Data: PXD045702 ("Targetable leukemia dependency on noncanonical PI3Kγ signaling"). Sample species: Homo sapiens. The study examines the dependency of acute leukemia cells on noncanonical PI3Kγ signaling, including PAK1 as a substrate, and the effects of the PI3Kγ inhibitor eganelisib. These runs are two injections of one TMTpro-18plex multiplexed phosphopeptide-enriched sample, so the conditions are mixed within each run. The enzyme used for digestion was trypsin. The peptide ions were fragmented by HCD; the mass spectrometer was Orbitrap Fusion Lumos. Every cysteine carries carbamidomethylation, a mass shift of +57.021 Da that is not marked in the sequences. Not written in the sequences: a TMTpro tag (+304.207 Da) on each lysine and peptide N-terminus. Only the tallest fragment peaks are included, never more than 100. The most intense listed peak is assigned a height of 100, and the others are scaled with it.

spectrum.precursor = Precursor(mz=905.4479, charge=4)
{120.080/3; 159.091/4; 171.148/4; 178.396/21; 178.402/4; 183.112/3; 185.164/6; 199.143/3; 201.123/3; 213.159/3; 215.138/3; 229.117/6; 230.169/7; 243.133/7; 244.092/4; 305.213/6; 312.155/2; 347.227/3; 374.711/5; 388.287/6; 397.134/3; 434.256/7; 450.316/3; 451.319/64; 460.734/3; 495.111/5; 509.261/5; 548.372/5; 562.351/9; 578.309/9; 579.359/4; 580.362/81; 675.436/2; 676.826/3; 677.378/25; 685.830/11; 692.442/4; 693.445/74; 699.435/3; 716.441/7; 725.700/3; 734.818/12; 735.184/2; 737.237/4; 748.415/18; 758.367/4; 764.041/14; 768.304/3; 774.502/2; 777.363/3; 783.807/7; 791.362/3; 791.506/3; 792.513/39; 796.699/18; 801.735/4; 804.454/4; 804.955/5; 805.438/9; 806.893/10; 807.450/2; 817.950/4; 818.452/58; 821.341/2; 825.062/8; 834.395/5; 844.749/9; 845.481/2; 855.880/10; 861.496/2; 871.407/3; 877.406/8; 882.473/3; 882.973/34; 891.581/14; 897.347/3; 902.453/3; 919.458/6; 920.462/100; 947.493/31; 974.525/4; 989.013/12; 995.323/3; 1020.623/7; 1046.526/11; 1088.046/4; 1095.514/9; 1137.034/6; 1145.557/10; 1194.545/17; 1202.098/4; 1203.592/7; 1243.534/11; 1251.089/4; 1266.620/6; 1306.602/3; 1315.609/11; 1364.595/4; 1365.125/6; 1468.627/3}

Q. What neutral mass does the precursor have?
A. In daltons, 3617.762, from (m/z − 1.00728) × 4.

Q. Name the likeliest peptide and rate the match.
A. ESGVAGDPWKEET[Phospho]DT[Phospho]DLEVVLEK
Conf.: 99%
Other candidates: nothing close

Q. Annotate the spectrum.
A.
159.091	W immonium
171.148	int VV-CO
185.164	int VL-CO
199.143	int VV
201.123	int DL-CO
213.159	int VL
215.138	int LE-CO
229.117	int DL
243.133	int LE
244.092	int AGD
305.213	cleaved tag
347.227	y3^2+
434.256	b1
451.319	y1
562.351	y2-H2O
578.309	b3
580.362	y2
675.436	y3-H2O
677.378	b4
693.445	y3
716.441	int PWK
748.415	b5
774.502	y4-H2O
792.513	y4
805.438	b6
818.452	b10^2+
845.481	int PWKE
882.973	b11^2+
891.581	y5
902.453	b7-H2O
920.462	b7
947.493	b12^2+
974.525	int PWKEE
989.013	b13-H3PO4^2+
1020.623	y6
1046.526	b14-H3PO4^2+
1095.514	b14^2+
1137.034	b15-H3PO4^2+
1194.545	b16-H3PO4^2+
1203.592	b9
1243.534	b16^2+
1251.089	b17-H3PO4^2+
1315.609	b18-H3PO4^2+
1364.595	b18^2+

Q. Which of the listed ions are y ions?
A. y1, y2, y3, y4, y5 and y6.

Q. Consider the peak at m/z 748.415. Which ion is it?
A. m/z 748.415 is labelled b5, which refers to the first 5 residues (ESGVA), charge 1+.

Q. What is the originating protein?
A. Lysine-rich nucleolar protein 1 (KNOP1, Q1ED39), residues 296 to 318.

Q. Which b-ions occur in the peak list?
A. b1, b3, b4, b5, b6, b7, b9, b10, b11, b12, b14, b16 and b18.